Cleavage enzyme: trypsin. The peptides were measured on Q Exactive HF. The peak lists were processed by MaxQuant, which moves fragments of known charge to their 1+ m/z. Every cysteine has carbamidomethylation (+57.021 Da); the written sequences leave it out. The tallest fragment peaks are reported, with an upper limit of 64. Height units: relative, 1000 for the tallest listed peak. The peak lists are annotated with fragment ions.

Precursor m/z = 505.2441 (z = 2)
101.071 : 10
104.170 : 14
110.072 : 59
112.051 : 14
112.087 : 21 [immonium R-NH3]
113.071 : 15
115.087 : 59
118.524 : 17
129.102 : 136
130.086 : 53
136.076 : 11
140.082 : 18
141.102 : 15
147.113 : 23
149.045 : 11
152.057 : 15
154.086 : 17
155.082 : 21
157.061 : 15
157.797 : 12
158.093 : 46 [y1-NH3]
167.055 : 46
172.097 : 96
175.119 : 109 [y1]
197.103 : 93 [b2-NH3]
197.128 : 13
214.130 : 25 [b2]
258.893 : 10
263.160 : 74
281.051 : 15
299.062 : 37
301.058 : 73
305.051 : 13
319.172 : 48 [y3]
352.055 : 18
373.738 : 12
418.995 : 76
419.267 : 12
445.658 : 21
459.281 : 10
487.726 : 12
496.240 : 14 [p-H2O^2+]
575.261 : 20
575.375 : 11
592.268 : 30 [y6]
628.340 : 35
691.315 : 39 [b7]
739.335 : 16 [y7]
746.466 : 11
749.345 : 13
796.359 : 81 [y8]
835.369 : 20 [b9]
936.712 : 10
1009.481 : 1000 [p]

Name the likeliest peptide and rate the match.
GRGFGSEGSR [99%]

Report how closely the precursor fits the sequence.
Using the theoretical m/z of 505.2441, one obtains an error of -0.1 ppm.

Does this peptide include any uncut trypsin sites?
1 left uncut: after R2.

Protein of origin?
Isoform 2 of RNA-binding protein 8A (Rbm8a, Q9CWZ3-2), residues 37 to 46.

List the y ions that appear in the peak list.
y1, y3, y6, y7 and y8.